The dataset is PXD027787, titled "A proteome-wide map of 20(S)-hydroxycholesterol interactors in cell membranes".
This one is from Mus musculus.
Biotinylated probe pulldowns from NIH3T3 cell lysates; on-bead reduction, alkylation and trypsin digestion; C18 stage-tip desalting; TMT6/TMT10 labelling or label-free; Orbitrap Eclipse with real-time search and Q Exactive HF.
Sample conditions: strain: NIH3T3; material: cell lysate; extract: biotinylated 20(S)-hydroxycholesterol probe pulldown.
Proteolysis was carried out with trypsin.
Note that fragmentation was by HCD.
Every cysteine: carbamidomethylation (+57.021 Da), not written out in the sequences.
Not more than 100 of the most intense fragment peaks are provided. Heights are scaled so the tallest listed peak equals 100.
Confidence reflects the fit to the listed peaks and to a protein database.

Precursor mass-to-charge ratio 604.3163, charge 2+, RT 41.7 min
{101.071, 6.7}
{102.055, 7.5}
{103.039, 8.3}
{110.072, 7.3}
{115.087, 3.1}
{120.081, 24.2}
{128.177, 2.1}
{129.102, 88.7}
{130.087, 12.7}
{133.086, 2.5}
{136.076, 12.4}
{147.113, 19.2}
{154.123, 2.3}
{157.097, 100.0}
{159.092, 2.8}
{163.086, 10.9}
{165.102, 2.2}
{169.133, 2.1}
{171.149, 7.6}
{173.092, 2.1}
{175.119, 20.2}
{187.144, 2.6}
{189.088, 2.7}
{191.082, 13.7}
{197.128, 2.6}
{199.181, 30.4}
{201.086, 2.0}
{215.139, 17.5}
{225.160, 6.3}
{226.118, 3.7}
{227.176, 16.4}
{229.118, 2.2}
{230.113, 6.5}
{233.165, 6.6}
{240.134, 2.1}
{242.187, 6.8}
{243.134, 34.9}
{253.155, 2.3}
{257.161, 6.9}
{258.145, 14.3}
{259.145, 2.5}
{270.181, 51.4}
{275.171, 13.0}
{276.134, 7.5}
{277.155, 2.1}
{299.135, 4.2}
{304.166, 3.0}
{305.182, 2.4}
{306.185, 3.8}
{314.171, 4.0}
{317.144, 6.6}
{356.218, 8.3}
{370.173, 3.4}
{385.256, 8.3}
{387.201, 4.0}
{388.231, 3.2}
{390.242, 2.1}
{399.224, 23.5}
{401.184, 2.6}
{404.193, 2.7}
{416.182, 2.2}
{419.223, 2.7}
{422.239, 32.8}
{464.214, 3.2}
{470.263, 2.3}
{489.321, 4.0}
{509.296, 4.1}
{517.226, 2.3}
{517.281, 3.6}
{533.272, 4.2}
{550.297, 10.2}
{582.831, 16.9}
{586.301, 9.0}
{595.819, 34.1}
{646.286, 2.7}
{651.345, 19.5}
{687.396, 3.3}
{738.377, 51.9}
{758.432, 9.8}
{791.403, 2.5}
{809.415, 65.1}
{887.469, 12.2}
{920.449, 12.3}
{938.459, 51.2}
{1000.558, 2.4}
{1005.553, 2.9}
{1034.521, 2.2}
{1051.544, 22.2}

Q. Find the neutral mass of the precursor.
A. 1206.618 Da, where the mass equals 2 times (m/z − 1.00728).

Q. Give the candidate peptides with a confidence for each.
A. (carb)-LLEASTQFQK, probability 0.85

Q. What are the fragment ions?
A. 101.071 (imm(Q)), 102.055 (imm(E)), 120.081 (imm(F)), 129.102 (a1), 130.087 (y1-17), 147.113 (y1), 157.097 (b1), 173.092 (int. EA-28), 189.088 (int. ST), 201.086 (int. EA), 215.139 (int. LE-28), 230.113 (int. TQ), 242.187 (a2), 243.134 (int. LE), 257.161 (y2-18), 258.145 (y2-17), 270.181 (b2), 275.171 (y2), 276.134 (int. QF), 299.135 (int. STQ-18), 314.171 (int. LEA), 317.144 (int. STQ), 399.224 (b3), 404.193 (int. QFQ), 422.239 (y3), 464.214 (int. STQF), 470.263 (b4), 533.272 (y4-17), 550.297 (y4), 651.345 (y5), 738.377 (y6), 791.403 (y7-18), 809.415 (y7), 920.449 (y8-18), 938.459 (y8), 1034.521 (y9-17), 1051.544 (y9)

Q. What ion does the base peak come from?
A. The signal at m/z 157.097 is annotated b1: the first residue (L), charge 1+.